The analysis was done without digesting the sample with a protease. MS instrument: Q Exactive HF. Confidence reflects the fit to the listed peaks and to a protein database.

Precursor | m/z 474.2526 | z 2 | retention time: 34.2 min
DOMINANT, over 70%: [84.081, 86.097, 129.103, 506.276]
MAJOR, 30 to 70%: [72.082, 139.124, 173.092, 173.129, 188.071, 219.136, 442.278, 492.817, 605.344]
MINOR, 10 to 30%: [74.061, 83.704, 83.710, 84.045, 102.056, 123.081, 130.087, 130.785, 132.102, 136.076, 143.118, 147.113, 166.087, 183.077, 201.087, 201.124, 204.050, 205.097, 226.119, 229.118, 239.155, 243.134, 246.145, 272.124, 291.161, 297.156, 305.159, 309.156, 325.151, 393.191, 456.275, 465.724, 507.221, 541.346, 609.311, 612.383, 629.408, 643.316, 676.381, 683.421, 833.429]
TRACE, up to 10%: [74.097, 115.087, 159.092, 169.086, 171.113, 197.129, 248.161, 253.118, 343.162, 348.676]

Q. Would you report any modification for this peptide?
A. Yes, modified as follows: oxidation on M7.

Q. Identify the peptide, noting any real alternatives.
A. EAAAVLM[Oxidation]AR
Chance of being right: 0.99
Lower-ranked matches: nothing close

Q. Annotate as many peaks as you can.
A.
- 72.082: V immonium
- 84.045: E-H2O immonium
- 86.097: L/I immonium
- 102.056: a1
- 173.092: a2
- 183.077: b2-H2O
- 201.087: b2
- 272.124: b3
- 325.151: b4-H2O
- 343.162: b4
- 393.191: y3
- 442.278: y4-CH4SO
- 506.276: y4
- 541.346: y5-CH4SO
- 605.344: y5
- 612.383: y6-CH4SO
- 676.381: y6
- 683.421: y7-CH4SO